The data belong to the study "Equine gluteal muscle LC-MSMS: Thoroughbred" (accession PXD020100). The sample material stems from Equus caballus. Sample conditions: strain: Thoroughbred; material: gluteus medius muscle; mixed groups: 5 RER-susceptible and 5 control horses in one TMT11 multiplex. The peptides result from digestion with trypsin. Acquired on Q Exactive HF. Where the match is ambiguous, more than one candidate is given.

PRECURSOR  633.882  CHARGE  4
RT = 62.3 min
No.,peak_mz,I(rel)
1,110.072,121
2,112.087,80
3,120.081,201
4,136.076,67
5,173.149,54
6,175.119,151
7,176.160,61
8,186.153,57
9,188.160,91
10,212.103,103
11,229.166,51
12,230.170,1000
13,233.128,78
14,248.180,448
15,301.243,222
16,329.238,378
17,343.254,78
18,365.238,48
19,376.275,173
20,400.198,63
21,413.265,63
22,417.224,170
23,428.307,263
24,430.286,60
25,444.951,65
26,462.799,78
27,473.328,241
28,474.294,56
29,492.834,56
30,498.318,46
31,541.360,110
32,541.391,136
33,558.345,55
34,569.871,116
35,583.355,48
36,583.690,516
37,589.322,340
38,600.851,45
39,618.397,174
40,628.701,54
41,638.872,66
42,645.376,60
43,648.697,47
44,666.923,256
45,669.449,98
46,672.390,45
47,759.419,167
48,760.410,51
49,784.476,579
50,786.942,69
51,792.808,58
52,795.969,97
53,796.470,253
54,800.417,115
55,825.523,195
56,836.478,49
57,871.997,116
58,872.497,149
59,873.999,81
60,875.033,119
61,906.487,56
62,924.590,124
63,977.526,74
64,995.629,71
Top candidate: [TMT6plex]-VVIQDPYRPPGPPGK[TMT6plex]PK[TMT6plex] (99%)
Modified residues: a TMT 6/10/11-plex tag on the N-terminus, a TMT 6/10/11-plex tag on K15 and a TMT 6/10/11-plex tag on K17 | Theoretical neutral mass: 2531.5196 Da | Bond coverage: 12 of 16 | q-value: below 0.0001 | Stretches of unproven order: P6-R8, P13-K15
Matched peaks:
230.17  cleaved tag
784.48  b5
583.69  y12³⁺
329.24  b1
428.31  b2
666.92  y9²⁺
473.33  y2
301.24  a1
618.40  y8²⁺
376.28  y1
417.22  int PYR
541.39  b3
875.03  y12²⁺
569.87  y7²⁺
541.36  y6²⁺
669.45  b4
112.09  imm(R-NH3)
136.08  imm(Y)
444.95  y9³⁺
492.83  y5²⁺
600.85  b8²⁺